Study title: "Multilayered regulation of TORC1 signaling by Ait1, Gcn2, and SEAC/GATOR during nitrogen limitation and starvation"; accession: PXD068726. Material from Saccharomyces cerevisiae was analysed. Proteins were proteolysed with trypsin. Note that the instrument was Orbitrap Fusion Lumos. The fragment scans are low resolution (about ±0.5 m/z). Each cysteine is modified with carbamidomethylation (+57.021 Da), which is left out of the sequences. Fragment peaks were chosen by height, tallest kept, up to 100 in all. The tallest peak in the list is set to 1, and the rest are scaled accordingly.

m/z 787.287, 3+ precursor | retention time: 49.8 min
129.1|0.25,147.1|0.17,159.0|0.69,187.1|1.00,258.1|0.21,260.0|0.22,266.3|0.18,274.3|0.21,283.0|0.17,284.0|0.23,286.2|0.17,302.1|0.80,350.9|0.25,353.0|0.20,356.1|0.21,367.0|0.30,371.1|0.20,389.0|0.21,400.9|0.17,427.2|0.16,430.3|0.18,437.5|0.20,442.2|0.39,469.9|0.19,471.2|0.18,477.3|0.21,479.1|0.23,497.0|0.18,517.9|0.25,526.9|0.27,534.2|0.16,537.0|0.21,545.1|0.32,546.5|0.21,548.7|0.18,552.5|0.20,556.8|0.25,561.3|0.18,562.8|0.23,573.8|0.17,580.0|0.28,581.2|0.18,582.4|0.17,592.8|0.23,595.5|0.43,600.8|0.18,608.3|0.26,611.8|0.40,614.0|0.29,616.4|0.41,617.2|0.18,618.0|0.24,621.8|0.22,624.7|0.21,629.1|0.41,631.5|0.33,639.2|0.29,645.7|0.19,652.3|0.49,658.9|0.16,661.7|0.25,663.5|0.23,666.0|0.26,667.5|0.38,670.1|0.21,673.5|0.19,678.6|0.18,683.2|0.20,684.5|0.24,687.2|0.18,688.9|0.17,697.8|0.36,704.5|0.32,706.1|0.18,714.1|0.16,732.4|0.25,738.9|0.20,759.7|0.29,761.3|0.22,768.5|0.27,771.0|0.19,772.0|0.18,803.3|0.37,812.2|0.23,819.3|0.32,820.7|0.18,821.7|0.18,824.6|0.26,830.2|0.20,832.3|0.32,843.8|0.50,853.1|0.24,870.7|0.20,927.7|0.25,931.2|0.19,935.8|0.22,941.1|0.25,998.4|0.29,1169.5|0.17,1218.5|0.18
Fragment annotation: 147.1 = y1+ +K | 545.1 = y4+ +NM[Oxidation]H | 616.4 = y5+ +A | 832.3 = y7+ +SE | 732.4 = y13++ | 187.1 = b2+ +DA | 302.1 = b3+ +D | 639.2 = b6+ +AS[Phospho]V | 592.8 = b12++ | 442.2 = b5-H3PO4+ | 159.0 = a2+ | 284.0 = y2+ or b3-H2O+
Rank 1: DADAS[Phospho]VNSGDDGDNDSEANM[Oxidation]HK (confidence 50%); alternatively DADASVNS[Phospho]GDDGDNDSEANM[Oxidation]HK (confidence 40%); alternatively DADASVNSGDDGDNDS[Phospho]EANM[Oxidation]HK (confidence 10%)
Too few site-determining ions to place the modification firmly.
Species: Saccharomyces cerevisiae